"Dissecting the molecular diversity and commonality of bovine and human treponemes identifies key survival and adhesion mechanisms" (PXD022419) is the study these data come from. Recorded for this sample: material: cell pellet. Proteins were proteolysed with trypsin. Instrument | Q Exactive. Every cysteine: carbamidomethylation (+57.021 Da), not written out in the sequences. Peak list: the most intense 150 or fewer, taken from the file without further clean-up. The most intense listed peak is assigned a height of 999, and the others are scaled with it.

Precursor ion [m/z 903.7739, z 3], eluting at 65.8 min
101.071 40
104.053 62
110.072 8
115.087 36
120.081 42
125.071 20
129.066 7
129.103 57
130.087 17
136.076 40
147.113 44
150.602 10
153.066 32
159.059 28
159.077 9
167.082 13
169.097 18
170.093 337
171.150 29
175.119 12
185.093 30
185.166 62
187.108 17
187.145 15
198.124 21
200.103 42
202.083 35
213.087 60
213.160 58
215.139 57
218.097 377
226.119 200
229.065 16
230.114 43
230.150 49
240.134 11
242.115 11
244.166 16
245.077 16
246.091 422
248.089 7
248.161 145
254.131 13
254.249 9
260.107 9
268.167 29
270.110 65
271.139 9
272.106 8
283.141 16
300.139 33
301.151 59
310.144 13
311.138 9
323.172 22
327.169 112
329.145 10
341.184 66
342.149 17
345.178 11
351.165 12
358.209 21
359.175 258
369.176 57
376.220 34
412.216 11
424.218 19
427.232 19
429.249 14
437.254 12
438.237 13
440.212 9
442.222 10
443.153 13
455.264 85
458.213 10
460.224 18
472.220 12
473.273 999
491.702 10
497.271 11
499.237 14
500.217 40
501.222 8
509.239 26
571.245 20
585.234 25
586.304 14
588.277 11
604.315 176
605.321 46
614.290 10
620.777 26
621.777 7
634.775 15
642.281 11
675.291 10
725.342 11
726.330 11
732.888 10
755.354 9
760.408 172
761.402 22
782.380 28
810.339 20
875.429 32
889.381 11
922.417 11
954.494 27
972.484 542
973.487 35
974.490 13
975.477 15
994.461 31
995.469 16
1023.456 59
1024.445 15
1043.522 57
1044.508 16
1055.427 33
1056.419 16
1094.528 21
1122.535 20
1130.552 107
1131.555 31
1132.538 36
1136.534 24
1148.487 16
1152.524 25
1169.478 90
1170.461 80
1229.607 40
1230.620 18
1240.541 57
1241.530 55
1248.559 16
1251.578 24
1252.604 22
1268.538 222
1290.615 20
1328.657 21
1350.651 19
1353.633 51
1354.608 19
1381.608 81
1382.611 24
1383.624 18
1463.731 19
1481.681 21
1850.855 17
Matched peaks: y1 = 147.11 | y2 = 248.16 | y3 = 376.22 | y4 = 473.27 | y5 = 604.32 | y7 = 760.41 | y8 = 875.43 | y9 = 972.48 | y10 = 1043.52 | y11 = 1130.55 | b2 = 246.09 | b3 = 359.18 | b4 = 460.22 | b6 = 588.28 | b10 = 1055.43 | b12 = 1169.48 | b13 = 1268.54 | y1-H2O = 129.10 | y1-NH3 = 130.09 | y2-H2O = 230.15 | y3-H2O = 358.21 | y4-H2O = 455.26 | y5-H2O = 586.30 | b2-NH3 = 229.07 | b3-NH3 = 342.15 | b5-H2O = 499.24 | b5-NH3 = 500.22 | a2 = 218.10 | a13 = 1240.54 | GA internal = 129.07 | TG internal = 159.08 | AP internal = 169.10 | PD-CO internal = 185.09 | VL-CO internal = 185.17 | VS internal = 187.11 | IT-CO internal = 187.15 | PQ-CO internal = 198.12 | AQ internal = 200.10 | PD internal = 213.09 | VL internal = 213.16 | IT internal = 215.14 | PQ internal = 226.12 | QT internal = 230.11 | QM internal = 260.11 | PDG internal = 270.11 | AAQ internal = 271.14 | TGAA internal = 301.15 | PQT internal = 327.17 | PDGV internal = 369.18 | Q immonium = 101.07 | M immonium = 104.05 | b5-NH3 M+1 = 501.22 | y5 M+1 = 605.32 | y9 M+1 = 973.49 | y9 M+2 = 974.49 | y11 M+1 = 1131.56
Candidate: NMITGAAQMDGGVLVVSAPDGVMPQTK with a sodium ion in place of a proton (+21.982 Da); the site is not settled
Estimated confidence: highly likely
Protein match: Elongation factor Tu (tufA, A0A0B7GXP9)
Residues: 91-117